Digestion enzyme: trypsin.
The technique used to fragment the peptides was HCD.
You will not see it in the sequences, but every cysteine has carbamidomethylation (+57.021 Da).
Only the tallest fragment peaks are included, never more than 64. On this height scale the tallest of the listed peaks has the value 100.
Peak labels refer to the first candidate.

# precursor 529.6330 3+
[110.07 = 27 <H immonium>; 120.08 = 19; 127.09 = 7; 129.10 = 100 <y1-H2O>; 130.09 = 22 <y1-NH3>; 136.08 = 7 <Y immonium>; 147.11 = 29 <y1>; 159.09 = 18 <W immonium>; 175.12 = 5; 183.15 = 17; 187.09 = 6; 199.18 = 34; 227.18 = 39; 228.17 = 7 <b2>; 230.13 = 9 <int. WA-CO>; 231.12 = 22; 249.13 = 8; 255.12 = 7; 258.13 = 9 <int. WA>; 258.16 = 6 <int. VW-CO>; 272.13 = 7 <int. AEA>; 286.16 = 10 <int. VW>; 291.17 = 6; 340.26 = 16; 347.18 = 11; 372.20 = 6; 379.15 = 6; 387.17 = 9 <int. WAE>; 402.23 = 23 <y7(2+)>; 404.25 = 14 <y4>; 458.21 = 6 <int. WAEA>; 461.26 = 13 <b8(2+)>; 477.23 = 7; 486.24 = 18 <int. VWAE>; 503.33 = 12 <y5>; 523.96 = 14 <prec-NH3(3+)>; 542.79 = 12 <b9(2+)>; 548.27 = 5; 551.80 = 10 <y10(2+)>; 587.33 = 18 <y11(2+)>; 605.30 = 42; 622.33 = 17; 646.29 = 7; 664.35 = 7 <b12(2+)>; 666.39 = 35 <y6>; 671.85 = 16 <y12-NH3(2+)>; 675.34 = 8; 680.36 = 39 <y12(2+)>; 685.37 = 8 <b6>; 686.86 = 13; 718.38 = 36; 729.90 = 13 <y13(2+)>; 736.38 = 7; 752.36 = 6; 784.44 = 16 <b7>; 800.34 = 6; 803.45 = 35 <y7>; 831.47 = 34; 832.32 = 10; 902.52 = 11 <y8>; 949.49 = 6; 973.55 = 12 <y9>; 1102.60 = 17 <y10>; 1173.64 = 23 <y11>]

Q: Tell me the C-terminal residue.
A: K, lysine.

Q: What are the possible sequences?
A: KVWAEAVHYVSGLK - 99%

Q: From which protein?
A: Inhibitor of nuclear factor kappa-B kinase subunit alpha (CHUK, O15111), residues 425 to 438.

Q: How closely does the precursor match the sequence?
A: The error is +9.8 ppm relative to the theoretical m/z of 529.6278.